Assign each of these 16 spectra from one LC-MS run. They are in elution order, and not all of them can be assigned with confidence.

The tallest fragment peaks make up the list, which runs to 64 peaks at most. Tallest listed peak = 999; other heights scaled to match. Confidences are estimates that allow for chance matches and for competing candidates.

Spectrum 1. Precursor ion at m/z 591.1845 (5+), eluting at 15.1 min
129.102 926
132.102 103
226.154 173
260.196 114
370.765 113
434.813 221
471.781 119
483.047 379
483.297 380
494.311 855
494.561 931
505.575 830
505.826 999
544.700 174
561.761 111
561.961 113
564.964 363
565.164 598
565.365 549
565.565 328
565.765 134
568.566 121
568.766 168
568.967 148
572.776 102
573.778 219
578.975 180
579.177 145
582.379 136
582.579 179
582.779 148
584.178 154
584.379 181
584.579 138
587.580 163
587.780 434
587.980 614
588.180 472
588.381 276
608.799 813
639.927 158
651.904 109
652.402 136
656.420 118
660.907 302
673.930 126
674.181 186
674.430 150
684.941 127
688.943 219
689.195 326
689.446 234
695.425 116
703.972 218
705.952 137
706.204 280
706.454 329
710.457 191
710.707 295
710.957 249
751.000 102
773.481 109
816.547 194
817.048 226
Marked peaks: y1 +L (132.102); y2 +K (260.196); y10^2+ (639.927); y11^2+ +K (703.972); y13^2+ +PK (816.547); y13^3+ (544.700); y17^3+ (695.425); b6^2+ (370.765); b7^2+ +K (434.813); b11^2+ (660.907); b13^2+ +PK (773.481); b11-H2O^2+ (651.904); precursor-H2O^5+ (587.580); precursor-NH3^5+ (587.780); precursor-NH3^5+ M+1 (587.980); precursor-NH3^5+ M+2 (588.180); precursor-NH3^5+ M+3 (588.381); b11-H2O^2+ M+1 (652.402); y13^2+ M+1 (817.048)
Candidate sequences:
* AKKRKKKSYTTPKKNKHKRKKVKL, probability 90%

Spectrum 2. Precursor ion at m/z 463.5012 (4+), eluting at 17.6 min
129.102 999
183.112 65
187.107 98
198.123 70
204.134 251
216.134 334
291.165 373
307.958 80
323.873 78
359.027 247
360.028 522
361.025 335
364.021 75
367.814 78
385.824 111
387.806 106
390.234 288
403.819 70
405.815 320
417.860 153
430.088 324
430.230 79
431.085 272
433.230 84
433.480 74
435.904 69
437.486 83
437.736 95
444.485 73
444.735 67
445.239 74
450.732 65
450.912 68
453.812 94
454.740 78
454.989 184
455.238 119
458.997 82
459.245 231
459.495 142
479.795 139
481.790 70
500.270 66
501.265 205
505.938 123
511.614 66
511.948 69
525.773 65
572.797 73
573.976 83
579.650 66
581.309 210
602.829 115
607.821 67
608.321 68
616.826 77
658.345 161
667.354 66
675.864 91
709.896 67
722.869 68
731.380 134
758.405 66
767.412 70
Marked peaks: y2 +KG (204.134); y3 +S (291.165); y4 +V (390.234); y15^3+ (579.650); b9^2+ (581.309); b10^2+ +A (616.826); b11^2+ +T (667.354); b11^3+ (445.239); b12^2+ +Q (731.380); y2-NH3 (187.107); y5-NH3 (501.265); b9-NH3^2+ (572.797); b10-H2O^2+ (607.821); b11-H2O^2+ (658.345); b12-NH3^2+ (722.869); precursor-H2O^4+ (458.997); precursor-NH3^4+ (459.245); precursor-NH3^4+ M+1 (459.495); b10-H2O^2+ M+1 (608.321)
Candidate sequences:
* NSNRYERLKATQVSKG, probability 90%

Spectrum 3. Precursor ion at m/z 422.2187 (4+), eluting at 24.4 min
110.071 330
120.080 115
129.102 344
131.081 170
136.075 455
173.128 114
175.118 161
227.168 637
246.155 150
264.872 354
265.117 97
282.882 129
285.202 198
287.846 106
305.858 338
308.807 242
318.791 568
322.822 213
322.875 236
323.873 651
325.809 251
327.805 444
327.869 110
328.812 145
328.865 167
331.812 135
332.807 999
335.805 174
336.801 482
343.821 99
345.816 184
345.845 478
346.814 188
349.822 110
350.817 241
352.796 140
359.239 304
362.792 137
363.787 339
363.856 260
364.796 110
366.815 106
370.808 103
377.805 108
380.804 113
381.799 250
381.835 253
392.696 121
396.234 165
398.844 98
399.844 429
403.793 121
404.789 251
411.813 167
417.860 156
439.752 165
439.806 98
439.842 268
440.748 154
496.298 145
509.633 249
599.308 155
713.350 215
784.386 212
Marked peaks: y1 +R (175.118); y2 +A (246.155); y3 +L (359.239); y4 +H (496.298); y5 +C (599.308); y6 +N (713.350); y7 +A (784.386); y7^2+ (392.696); b2 +RK (285.202); imm(H) (110.071); imm(Y) (136.075)
Candidate sequences:
* RKPVEEYANCHLAR, probability 99%

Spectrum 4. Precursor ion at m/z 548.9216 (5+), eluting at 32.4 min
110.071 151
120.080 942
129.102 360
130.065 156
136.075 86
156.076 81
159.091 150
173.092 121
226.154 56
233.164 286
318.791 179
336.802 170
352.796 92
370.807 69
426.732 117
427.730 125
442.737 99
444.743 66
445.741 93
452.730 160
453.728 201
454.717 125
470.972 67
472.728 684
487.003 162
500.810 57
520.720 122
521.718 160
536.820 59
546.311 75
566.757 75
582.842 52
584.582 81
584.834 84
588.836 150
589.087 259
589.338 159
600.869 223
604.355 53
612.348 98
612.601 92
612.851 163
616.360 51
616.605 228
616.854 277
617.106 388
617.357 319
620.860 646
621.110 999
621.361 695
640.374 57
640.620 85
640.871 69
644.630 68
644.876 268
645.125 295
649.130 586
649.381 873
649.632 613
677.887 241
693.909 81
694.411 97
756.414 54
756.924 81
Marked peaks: y7^2+ (500.810); y9^2+ +TV (600.869); y10^2+ +W (693.909); b10^2+ (620.860); b11^2+ +N (677.887); y1-H2O (129.102); b10-NH3^2+ (612.348); a2 (233.164); imm(H) (110.071); imm(F) (120.080); imm(Y) (136.075); imm(W) (159.091); b10^2+ M+1 (621.361); y10^2+ M+1 (694.411)
Candidate sequences:
* FLSKRNPRQINWTVLYRRKHK, probability 60%

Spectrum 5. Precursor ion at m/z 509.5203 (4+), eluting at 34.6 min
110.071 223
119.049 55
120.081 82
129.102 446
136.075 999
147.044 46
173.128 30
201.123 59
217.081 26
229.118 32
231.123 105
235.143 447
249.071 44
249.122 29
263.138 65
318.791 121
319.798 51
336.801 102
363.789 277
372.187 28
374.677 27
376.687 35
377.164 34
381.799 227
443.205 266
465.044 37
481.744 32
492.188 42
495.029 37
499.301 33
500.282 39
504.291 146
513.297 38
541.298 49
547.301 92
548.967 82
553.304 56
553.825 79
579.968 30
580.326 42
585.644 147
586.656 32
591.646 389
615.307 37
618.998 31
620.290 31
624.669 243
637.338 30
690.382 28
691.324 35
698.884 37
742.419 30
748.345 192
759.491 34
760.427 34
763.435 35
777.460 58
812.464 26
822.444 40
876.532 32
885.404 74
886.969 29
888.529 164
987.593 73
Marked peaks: y2 +DD (249.071); y3 +K (377.164); y4 +D (492.188); y5 +K (620.290); y6 +A (691.324); y7 +G (748.345); y7^2+ (374.677); y8 +H (885.404); y8^2+ (443.205); y14^2+ (822.444); y15^2+ +E (886.969); y15^3+ (591.646); y16^3+ +V (624.669); b2 +YV (263.138); b13-H2O^2+ (763.435); a2 (235.143); internal-VE-CO (201.123); internal-VE (229.118); internal-FT (249.122); internal-GAKD (372.187); imm(H) (110.071); imm(F) (120.081); imm(Y) (136.075)
Candidate sequences:
* YVEFTRILKHGAKDKDD, probability 99%

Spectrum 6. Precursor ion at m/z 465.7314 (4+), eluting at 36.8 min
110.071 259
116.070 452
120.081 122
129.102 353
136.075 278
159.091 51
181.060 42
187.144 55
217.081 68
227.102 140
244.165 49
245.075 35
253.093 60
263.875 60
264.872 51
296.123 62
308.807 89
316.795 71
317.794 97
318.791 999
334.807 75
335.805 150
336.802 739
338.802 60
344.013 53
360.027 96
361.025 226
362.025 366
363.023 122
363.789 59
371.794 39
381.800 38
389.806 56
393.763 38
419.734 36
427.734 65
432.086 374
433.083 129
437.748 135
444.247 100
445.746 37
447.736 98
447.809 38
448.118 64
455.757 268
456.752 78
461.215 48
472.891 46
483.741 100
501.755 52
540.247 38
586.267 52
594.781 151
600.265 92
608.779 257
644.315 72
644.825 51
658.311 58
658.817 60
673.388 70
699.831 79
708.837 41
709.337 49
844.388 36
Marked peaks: y1 +P (116.070); y4 +LSQ (444.247); b9^2+ (540.247); b10^2+ +H (608.779); b11^2+ +V (658.311); b12^2+ +T (708.837); b12^3+ (472.891); b2-NH3 (227.102); b10-NH3^2+ (600.265); b12-H2O^2+ (699.831); imm(H) (110.071); imm(Y) (136.075); b11^2+ M+1 (658.817); b12^2+ M+1 (709.337)
Candidate sequences:
* KDEYACRVNHVTLSQP, probability 90%

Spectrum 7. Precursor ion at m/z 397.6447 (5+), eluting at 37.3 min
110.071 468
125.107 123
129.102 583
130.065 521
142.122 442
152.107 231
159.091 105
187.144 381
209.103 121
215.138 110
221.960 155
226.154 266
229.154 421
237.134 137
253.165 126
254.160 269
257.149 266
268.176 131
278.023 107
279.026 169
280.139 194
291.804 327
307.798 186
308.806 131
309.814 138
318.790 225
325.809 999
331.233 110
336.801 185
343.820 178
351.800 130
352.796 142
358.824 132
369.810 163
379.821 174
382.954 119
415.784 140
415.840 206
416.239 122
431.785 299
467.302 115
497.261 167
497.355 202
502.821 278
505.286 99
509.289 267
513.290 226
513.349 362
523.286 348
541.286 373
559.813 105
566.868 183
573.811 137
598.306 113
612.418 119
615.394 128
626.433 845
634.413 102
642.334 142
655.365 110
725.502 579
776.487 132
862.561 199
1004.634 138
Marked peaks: y2 +PI (229.154); y4 +RK (513.349); y5 +L (626.433); y6 +V (725.502); y7 +H (862.561); y7^2+ (431.785); y8^2+ +A (467.302); y9 +A (1004.634); y9^2+ (502.821); y10^2+ +K (566.868); y11^2+ +P (615.394); b2 +LT (215.138); a2 (187.144); internal-AAH (280.139); internal-VLRK (497.355); internal-PKAAH (505.286); internal-TPRW (541.286); imm(H) (110.071); imm(W) (159.091)
Candidate sequences:
* LTPRWTPKAAHVLRKPI, probability 99%

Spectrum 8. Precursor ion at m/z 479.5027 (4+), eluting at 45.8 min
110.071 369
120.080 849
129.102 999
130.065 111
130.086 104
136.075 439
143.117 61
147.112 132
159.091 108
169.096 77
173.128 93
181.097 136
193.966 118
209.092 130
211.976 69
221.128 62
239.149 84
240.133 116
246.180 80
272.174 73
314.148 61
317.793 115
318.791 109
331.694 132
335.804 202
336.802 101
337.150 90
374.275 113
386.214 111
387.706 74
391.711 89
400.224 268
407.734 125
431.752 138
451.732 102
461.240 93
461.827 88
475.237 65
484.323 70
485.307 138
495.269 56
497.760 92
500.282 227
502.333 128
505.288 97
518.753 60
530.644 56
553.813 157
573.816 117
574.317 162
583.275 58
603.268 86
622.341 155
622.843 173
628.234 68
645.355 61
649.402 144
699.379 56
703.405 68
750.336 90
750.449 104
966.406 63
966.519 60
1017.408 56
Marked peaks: y1 +K (147.112); y2 +V (246.180); y3 +K (374.275); y4 +Q (502.333); y5 +F (649.402); y6 +T (750.449); y8 +SE (966.519); b7^2+ (475.237); b8^2+ +S (518.753); b9^2+ +E (583.275); y1-H2O (129.102); y1-NH3 (130.086); y4-H2O (484.323); y4-NH3 (485.307); internal-MREW (603.268); imm(F) (120.080); imm(W) (159.091)
Candidate sequences:
* AKMREWFSETFQKVK, probability 99%

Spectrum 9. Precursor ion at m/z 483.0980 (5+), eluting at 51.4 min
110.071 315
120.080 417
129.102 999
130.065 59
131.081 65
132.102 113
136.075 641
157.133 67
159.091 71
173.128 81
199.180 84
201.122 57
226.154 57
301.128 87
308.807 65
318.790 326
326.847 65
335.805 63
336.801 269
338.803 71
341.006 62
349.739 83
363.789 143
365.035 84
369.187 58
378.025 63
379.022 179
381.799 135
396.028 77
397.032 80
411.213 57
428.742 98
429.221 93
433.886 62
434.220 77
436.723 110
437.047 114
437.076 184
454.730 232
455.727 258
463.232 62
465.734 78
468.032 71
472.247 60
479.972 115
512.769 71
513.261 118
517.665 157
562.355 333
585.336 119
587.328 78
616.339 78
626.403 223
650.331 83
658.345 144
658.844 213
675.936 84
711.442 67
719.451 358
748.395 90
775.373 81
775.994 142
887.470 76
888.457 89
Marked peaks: y10^2+ (562.355); y11^2+ +K (626.403); y12^2+ +V (675.936); y13^2+ +S (719.451); y13^3+ (479.972); y14^2+ +I (775.994); y14^3+ (517.665); b5 (472.247); b6 +L (585.336); b7 +Y (748.395); a2 (131.081); imm(Y) (136.075)
Candidate sequences:
* TGAKNLYIISVKGIKGRLNRLP, probability 90%

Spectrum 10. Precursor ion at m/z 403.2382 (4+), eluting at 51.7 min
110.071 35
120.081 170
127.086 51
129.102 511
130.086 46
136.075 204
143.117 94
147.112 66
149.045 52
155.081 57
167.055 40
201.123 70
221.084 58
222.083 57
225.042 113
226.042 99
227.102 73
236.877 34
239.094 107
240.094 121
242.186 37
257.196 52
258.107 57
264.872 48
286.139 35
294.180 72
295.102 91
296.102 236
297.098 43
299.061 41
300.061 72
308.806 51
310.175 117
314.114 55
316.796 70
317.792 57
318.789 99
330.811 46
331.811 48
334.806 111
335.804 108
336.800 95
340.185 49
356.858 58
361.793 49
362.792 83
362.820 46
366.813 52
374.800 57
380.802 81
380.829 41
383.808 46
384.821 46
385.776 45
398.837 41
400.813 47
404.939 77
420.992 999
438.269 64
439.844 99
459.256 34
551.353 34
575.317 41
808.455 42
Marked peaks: y2 +KY (310.175); y3 +K (438.269); y4 +L (551.353); y7 +DAA (808.455); b8^2+ (459.256); b2-NH3 (227.102); b3-NH3 (340.185); imm(F) (120.081); imm(Y) (136.075)
Candidate sequences:
* KDLFKAVDAALKKY, probability 90%

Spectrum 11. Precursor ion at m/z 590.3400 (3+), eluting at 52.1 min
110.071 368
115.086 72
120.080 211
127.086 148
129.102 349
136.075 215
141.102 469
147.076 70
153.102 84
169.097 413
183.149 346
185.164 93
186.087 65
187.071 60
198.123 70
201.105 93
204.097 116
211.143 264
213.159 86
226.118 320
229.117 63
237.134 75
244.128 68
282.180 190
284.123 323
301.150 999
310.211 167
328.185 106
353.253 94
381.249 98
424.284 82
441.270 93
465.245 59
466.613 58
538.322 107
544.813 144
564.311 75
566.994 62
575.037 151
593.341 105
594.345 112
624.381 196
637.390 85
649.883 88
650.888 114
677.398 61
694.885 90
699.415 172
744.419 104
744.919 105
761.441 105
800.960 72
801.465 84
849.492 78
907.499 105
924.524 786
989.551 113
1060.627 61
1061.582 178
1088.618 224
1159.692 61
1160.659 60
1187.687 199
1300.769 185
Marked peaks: y2 +QG (204.097); y3 +P (301.150); y9 (924.524); y10 +H (1061.582); y11 +V (1160.659); y13^2+ +VE (694.885); y14^2+ +V (744.419); y15^2+ +L (800.960); y16^2+ +P (849.492); b2 +AP (169.097); b3 +L (282.180); b4 +V (381.249); y2-H2O (186.087); y2-NH3 (187.071); y3-NH3 (284.123); y9-NH3 (907.499); a2 (141.102); a4 (353.253); internal-PL-CO (183.149); internal-LV-CO (185.164); internal-PQ-CO (198.123); internal-PL (211.143); internal-LV (213.159); internal-PQ (226.118); internal-VE (229.117); internal-VH (237.134); internal-PLV (310.211); internal-VVE (328.185); internal-LVVE (441.270); internal-VEVH (465.245); internal-PLVVE (538.322); internal-PARSIV (624.381); internal-PLVVEV (637.390); imm(H) (110.071); y14^2+ M+1 (744.919); y15^2+ M+1 (801.465)
Candidate sequences:
* APLVVEVHPARSIVPQG, probability 99%

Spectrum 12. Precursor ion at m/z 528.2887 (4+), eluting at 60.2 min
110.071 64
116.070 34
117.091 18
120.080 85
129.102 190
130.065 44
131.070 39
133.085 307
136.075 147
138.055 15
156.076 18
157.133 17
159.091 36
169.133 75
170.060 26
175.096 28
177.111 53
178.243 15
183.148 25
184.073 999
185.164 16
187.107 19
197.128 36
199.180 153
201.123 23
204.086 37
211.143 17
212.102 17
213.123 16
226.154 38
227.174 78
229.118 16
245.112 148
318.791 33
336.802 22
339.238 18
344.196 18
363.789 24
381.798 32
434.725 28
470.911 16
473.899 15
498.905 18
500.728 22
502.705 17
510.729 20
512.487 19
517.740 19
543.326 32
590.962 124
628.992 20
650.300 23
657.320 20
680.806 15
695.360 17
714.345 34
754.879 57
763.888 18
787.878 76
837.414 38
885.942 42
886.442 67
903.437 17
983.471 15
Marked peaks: y2 +PE (245.112); y7^2+ (434.725); y8 +D (983.471); y11^2+ +NMA (650.300); y12^2+ +K (714.345); y13^2+ +F (787.878); y14^2+ +V (837.414); y15^2+ +P (885.942); y15^3+ (590.962); b2 +IL (227.174); a2 (199.180); internal-PVF (344.196); imm(H) (110.071); imm(F) (120.080); y15^2+ M+1 (886.442)
Candidate sequences:
* ILIPVFKNMADAMRKHPE, probability 99%

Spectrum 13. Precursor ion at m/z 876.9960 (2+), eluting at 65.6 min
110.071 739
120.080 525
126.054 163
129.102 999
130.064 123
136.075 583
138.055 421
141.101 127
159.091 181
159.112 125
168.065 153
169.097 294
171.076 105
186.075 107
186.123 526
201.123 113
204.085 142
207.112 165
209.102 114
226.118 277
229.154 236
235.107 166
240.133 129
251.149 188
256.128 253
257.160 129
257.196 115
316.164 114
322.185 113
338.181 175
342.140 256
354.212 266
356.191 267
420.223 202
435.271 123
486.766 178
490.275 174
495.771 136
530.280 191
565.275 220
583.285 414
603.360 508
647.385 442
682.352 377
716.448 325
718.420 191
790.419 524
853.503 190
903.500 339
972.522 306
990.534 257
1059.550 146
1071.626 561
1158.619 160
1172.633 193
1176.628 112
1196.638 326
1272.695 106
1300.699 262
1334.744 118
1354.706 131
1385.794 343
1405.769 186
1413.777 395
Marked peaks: y3 +HSL (356.191); y10 (1071.626); b2 +YA (235.107); b4 +GK (420.223); b5 +Y (583.285); b6 +V (682.352); y2-H2O (201.123); y3-H2O (338.181); b5-H2O (565.275); a2 (207.112); internal-AGK (257.160); internal-IAH (322.185); internal-IAHL (435.271); internal-PAIAH (490.275); internal-PAIAHL (603.360); imm(H) (110.071); imm(Y) (136.075)
Candidate sequences:
* YAGKYVPAIAHLIHSL, probability 90%

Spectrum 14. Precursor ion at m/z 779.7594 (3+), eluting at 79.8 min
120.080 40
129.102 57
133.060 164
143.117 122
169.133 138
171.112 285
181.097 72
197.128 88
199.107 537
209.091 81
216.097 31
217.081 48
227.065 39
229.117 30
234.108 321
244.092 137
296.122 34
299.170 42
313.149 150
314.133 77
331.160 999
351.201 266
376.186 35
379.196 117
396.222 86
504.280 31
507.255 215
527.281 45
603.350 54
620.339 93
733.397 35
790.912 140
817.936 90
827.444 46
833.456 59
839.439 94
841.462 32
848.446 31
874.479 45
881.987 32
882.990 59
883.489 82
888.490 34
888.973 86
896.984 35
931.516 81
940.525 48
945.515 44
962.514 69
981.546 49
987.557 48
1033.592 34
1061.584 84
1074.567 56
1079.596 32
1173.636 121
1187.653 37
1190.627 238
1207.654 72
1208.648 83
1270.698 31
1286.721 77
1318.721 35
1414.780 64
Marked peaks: y1 +N (133.060); y2 +T (234.108); y3 +P (331.160); y5 +PV (527.281); b9 (1079.596); b10 +E (1208.648); y2-H2O (216.097); y2-NH3 (217.081); y3-H2O (313.149); y3-NH3 (314.133); y14-H2O^2+ (841.462); b2-H2O (209.091); b4-H2O (379.196); b5-H2O (507.255); b6-H2O (620.339); b8-H2O (962.514); b9-H2O (1061.584); b10-H2O (1190.627); b11-H2O (1318.721); b12-H2O^2+ (733.397); b13-H2O^2+ (790.912); b15-H2O^2+ (896.984); b16-H2O^2+ (945.515); a2 (199.107); internal-GL-CO (143.117); internal-VP-CO (169.133); internal-GL (171.112); internal-VP (197.128); internal-VE (229.117); internal-GLQ (299.170); internal-FDL (376.186); internal-PGLQ (396.222); internal-VEKF (504.280); imm(F) (120.080)
Candidate sequences:
* EPGLQIWRVEKFDLVPVPTN, probability 90%

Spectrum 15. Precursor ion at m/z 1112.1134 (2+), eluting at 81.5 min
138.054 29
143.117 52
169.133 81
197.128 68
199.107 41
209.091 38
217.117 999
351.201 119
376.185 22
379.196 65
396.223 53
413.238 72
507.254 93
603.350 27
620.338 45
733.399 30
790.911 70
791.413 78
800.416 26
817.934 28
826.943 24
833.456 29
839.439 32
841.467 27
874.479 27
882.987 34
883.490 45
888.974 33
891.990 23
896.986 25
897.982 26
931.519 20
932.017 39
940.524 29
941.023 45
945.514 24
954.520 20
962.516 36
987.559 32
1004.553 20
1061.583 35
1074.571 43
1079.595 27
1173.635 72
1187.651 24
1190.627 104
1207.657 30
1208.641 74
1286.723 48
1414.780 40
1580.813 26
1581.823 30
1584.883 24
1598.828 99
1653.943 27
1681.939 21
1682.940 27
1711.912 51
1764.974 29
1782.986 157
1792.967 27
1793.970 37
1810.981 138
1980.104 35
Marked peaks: y2 +PT (217.117); y4 +PV (413.238); b9 (1079.595); b10 +E (1208.641); b13 +KFD (1598.828); b14 +L (1711.912); b15 +V (1810.981); b16^2+ +P (954.520); y14-NH3 (1681.939); y14-NH3^2+ (841.467); y17-NH3 (1980.104); b2-H2O (209.091); b4-H2O (379.196); b5-H2O (507.254); b6-H2O (620.338); b8-H2O (962.516); b9-H2O (1061.583); b10-H2O (1190.627); b12-H2O^2+ (733.399); b13-H2O (1580.813); b13-H2O^2+ (790.911); b15-H2O (1792.967); b15-H2O^2+ (896.986); b16-H2O^2+ (945.514); a2 (199.107); a15 (1782.986); internal-VP-CO (169.133); internal-VP (197.128); internal-FDL (376.185); internal-PGLQ (396.223); b13-H2O^2+ M+1 (791.413); b13-H2O M+1 (1581.823); y14-NH3 M+1 (1682.940); b15-H2O M+1 (1793.970)
Candidate sequences:
* EPGLQIWRVEKFDLVPVPT, probability 90%

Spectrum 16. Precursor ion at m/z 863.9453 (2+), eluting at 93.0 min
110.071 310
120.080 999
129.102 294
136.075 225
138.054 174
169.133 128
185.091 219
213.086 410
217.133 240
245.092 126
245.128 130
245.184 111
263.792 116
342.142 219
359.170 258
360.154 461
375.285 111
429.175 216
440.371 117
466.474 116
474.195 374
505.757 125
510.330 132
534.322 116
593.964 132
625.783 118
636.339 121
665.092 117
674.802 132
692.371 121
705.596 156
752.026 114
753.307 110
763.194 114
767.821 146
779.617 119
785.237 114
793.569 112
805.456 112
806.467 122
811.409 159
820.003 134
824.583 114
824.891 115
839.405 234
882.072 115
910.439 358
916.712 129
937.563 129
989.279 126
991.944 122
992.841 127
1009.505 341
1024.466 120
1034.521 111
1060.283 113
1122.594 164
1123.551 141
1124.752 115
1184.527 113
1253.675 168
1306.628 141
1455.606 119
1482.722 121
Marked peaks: y2 +LL (245.184); y11 (1253.675); b2 +DP (213.086); b3 +F (360.154); b4 +N (474.195); b3-H2O (342.142); a2 (185.091); internal-PFN (359.170); imm(H) (110.071); imm(F) (120.080)
Candidate sequences:
* DPFNPFELTNHAVLL, probability 90%

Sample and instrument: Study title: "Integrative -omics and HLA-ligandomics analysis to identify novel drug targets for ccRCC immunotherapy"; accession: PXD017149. The analysed material came from Homo sapiens. Sample conditions: material: tumor tissue; clinical group: clear cell renal cell carcinoma; extract: HLA class II peptides (Tü39 and L243 immunoprecipitation). Protease digestion: not performed. The spectra come from LTQ Orbitrap, and fragmentation was by HCD.